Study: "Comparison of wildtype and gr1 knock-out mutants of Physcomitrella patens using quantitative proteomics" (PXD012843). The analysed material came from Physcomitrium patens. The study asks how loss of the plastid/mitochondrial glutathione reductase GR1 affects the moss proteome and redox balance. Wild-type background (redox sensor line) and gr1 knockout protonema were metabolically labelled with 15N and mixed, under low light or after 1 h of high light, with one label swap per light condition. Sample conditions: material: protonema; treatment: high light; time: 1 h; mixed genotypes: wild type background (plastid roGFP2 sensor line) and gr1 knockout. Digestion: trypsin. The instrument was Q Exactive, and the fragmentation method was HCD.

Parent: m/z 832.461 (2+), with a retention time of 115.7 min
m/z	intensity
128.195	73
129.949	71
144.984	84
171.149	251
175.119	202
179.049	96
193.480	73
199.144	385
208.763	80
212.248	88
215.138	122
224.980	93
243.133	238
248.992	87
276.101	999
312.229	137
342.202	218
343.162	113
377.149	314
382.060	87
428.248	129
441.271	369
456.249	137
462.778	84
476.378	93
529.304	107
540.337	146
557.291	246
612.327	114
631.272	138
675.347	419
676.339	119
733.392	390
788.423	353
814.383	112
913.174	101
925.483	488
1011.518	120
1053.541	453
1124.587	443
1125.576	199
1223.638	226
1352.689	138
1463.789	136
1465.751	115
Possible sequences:
- VVLEVAQHLGENTVR [0.99]
Mods: none | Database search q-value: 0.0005 | Measured neutral mass: 1662.907 Da | Order not shown by the fragments: G10-V14
Marked peaks: y1 = 175.119 | y6 = 675.347 | y7 = 788.423 | y8 = 925.483 | y9 = 1053.541 | y10 = 1124.587 | y11 = 1223.638 | y11^2 = 612.327 | y12 = 1352.689 | y13^2 = 733.392 | b2 = 199.144 | b3 = 312.229 | b4 = 441.271 | b5 = 540.337 | a2 = 171.149 | internal LE-CO = 215.138 | internal LE = 243.133 | internal VLE = 342.202